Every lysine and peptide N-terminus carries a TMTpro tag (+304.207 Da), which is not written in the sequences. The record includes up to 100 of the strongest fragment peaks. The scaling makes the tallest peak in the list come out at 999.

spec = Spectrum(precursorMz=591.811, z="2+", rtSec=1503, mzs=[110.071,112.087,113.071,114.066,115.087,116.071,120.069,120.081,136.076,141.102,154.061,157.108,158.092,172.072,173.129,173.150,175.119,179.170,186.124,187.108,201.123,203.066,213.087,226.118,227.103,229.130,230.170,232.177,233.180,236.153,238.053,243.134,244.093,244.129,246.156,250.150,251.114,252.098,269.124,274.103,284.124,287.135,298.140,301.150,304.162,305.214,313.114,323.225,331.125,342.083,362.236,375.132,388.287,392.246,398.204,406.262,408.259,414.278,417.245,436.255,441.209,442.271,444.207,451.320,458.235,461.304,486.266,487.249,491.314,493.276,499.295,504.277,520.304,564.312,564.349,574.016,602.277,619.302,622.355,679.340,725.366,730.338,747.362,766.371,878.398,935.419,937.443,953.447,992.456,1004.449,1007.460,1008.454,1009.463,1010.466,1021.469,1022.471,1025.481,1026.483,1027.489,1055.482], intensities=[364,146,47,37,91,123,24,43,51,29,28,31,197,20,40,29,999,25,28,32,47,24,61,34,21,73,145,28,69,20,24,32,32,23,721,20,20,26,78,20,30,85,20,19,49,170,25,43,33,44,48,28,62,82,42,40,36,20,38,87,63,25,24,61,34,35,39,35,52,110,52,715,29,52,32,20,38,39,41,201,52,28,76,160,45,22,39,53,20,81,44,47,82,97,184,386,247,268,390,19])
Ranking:
- GMEGSLER - 0.70
- MDQISER - 0.25
Another sequence also explains some of the peaks.
Identified fragments (top candidate): 175.12 y1, 504.28 y4, 679.34 b4, 158.09 y1-NH3, 305.21 cleaved tag, 766.37 b5, 112.09 immonium R-NH3, 493.28 b2, 287.14 y2-NH3, 304.16 y2, 362.24 b1, 486.27 y4-H2O, 417.25 y3, 487.25 y4-NH3, 157.11 y1-H2O, 244.13 y4-NH3^2, 274.10 int. EGS

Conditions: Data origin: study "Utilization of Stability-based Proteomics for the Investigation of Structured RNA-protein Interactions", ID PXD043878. The sample material stems from Homo sapiens. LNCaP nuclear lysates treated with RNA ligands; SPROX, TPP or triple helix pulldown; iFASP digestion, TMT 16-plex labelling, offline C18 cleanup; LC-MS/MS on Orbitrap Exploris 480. Sample conditions: strain: LNCaP; material: nuclear lysate. For digestion, trypsin was used. The fragmentation method was HCD, and the measurements were made on Orbitrap Exploris 480.